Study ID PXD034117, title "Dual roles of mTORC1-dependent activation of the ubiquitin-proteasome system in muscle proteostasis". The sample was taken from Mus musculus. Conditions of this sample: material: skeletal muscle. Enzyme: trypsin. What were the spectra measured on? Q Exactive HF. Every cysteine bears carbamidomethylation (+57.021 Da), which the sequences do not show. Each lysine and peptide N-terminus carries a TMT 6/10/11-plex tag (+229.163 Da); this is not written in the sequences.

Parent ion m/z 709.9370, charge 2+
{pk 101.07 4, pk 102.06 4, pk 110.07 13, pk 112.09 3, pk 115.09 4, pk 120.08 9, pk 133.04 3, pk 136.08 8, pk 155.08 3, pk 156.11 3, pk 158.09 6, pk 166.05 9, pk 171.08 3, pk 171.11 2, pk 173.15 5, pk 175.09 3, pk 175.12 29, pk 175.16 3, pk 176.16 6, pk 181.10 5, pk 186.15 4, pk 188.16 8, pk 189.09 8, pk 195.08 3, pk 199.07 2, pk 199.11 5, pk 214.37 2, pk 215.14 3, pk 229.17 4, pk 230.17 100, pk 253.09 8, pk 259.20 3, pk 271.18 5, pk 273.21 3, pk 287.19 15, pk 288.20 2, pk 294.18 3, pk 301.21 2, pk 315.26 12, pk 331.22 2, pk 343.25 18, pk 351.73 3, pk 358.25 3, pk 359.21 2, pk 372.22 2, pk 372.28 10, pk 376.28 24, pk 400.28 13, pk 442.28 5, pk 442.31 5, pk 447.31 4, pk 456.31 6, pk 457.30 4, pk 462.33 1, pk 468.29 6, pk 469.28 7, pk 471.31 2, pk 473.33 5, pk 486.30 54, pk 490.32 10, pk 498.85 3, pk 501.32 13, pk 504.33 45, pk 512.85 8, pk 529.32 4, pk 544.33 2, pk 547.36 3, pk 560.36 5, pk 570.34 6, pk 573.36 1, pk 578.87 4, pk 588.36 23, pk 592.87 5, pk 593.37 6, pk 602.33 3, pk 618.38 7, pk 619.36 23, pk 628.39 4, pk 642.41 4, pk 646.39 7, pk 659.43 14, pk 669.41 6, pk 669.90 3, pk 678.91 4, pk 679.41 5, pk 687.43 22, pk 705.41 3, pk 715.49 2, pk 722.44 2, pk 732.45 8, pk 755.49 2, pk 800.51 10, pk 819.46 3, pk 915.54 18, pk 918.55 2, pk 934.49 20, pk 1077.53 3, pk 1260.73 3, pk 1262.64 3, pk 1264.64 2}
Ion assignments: imm. Q at 101.07, intact tag at 230.17, a(1) at 259.20, b(1) at 287.19, a(2) at 372.28, y(1) at 376.28, b(2) at 400.28, a(3) at 473.33, b(3) at 501.32, y(2) at 504.33, a(4) at 560.36, b(4)-H2O at 570.34, b(4) at 588.36, y(3)-NH3 at 602.33, y(3) at 619.36, a(5) at 659.43, b(5)-H2O at 669.41, b(5) at 687.43, y(4) at 732.45, b(6) at 800.51, b(7) at 915.54, y(6) at 918.55
Peptide call: GLTSVIN[Deamidated]QK, probability 99%
Chemical formula: C57[13C]8H113N13[15N]2O19; Monoisotopic mass: 1417.8546 Da; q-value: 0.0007; Protein match: L-lactate dehydrogenase B chain (Ldhb, P16125); Order not fixed by the main ion series: none